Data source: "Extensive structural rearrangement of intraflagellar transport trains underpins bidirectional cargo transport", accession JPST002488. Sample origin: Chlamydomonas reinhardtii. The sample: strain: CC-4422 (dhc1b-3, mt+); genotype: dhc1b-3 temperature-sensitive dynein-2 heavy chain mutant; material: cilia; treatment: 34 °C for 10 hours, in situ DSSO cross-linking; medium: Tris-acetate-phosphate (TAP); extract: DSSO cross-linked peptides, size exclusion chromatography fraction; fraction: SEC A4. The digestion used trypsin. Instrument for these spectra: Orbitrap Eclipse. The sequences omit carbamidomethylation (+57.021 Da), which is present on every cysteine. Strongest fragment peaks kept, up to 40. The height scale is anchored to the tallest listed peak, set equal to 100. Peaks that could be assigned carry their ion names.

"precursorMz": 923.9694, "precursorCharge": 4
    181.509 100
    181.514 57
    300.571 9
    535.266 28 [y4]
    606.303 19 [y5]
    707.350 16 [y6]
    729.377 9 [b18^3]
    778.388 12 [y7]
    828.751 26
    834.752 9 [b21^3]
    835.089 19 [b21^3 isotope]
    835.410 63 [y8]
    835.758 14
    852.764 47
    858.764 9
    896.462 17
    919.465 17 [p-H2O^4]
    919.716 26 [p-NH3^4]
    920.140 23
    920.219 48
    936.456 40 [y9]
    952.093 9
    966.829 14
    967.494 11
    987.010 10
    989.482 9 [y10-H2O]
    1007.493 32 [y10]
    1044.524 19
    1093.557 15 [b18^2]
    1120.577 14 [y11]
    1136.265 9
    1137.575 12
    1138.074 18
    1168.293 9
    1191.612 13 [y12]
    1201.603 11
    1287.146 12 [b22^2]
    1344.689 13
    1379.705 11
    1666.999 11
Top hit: EYVFRPPM[Oxidation]QPTHVFLIDVSQTAIATGATASLCR
How sure: good, 90%
Modifications: oxidation on M8; Species: Chlamydomonas reinhardtii; Neutral mass: 3691.848 Da; Stretches of unproven order: E1-V18, S19-T21, S30-R33